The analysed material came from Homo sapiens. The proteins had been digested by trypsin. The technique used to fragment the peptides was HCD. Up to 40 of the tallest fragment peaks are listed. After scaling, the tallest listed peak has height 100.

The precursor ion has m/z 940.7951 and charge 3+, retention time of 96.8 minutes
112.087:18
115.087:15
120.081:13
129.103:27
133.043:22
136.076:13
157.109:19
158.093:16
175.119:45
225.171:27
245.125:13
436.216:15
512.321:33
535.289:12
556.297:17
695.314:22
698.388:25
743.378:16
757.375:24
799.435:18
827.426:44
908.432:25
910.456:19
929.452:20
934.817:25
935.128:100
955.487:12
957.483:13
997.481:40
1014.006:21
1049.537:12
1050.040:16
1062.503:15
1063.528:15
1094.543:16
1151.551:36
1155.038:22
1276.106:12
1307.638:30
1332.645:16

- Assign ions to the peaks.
  p-NH3 3+ = 935.128; y1 = 175.119; b7 = 827.426; y18 2+ = 997.481; y11 = 1151.551; b4 = 512.321; y13 = 1307.638; y8 = 908.432; b6 = 698.388; b12 2+ = 757.375; y6 = 695.314; y21 2+ = 1155.038; Imm-C(cam) = 133.043; b18 2+ = 1014.006; y1-H2O = 157.109; a7 = 799.435; Imm-R-NH3 = 112.087; b9 2+ = 556.297; y24 2+ = 1332.645; y1-NH3 = 158.093; y10 = 1094.543; y4 = 436.216; b19 2+ = 1063.528; y2-NH3 = 245.125; b8 = 955.487; y23 2+ = 1276.106; y5 = 535.289

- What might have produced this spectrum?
  RLLEGEEQRLC[Carbamidomethyl]EGVGSVNVC[Carbamidomethyl]VSSSR, 99%

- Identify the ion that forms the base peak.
  m/z 935.128, ion p-NH3 3+, the whole peptide after loss of ammonia.

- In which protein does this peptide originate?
  Keratin, type II cuticular Hb6 (KRT86, O43790), residues 408 to 432.